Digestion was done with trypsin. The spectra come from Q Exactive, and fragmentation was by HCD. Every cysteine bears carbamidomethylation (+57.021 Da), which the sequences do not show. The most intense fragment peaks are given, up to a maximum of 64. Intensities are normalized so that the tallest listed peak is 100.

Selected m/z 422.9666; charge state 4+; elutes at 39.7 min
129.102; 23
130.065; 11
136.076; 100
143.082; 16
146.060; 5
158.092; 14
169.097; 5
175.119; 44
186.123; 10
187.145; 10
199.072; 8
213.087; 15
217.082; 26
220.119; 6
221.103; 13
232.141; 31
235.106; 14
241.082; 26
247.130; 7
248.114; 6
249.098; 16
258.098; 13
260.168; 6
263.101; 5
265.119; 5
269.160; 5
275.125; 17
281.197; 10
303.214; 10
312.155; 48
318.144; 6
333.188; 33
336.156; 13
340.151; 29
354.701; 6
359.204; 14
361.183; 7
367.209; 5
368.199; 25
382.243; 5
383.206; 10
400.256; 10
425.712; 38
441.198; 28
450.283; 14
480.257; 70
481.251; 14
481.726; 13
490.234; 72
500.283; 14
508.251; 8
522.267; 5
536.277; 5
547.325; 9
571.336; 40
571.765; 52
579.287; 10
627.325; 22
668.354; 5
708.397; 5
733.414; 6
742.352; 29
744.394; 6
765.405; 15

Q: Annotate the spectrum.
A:
175.119 → y1
232.141 → y2
361.183 → y3
508.251 → y4
579.287 → y5
368.199 → y6^2+
425.712 → y7^2+
490.234 → y8^2+
571.765 → y9^2+
186.123 → b2
400.256 → b4
547.325 → b5
158.092 → y1-NH3
169.097 → b2-NH3
281.197 → b3-H2O
382.243 → b4-H2O
136.076 → imm(Y)

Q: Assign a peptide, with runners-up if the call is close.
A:
* GKITFYEDRAFQ(+0.98)GR	0.99

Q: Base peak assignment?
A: Peak m/z 136.076 -> imm(Y): the immonium ion of tyrosine.

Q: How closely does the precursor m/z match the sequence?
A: The error is +3.2 ppm, given a calculated m/z of 422.9652.

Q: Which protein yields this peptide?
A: Gamma-crystallin B (CRYGB, P07316), residues 2 to 15; it is shared, with other genes numbering 1.